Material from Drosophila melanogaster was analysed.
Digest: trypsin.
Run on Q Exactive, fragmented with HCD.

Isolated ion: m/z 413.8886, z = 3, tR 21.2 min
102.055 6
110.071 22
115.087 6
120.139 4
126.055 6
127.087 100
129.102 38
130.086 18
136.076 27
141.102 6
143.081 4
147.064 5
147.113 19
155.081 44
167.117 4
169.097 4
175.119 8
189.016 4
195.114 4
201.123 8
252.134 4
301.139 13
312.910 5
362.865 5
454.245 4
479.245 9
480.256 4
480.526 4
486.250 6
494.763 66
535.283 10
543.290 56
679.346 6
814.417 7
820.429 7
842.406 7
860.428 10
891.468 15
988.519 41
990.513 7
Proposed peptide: GPPPAERPAGYK
Match confidence: confident
Modified residues: none
Precursor error: +2.6 ppm
Bonds covered: 6 of 11
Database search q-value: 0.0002
Stretches of unproven order: G1-P2, E6-R7, P8-Y11
Annotated peaks: imm. E (102.055), a2 (127.087), y1-H2O (129.102), y1-NH3 (130.086), imm. Y (136.076), int. PA-CO (141.102), y1 (147.113), b2 (155.081), int. PP-CO (167.117), int. PA (169.097), int. PP (195.114), b3 (252.134), y9-NH3++ (486.250), y9++ (494.763), y5 (535.283), y10++ (543.290), y7 (820.429), y8 (891.468), y9 (988.519)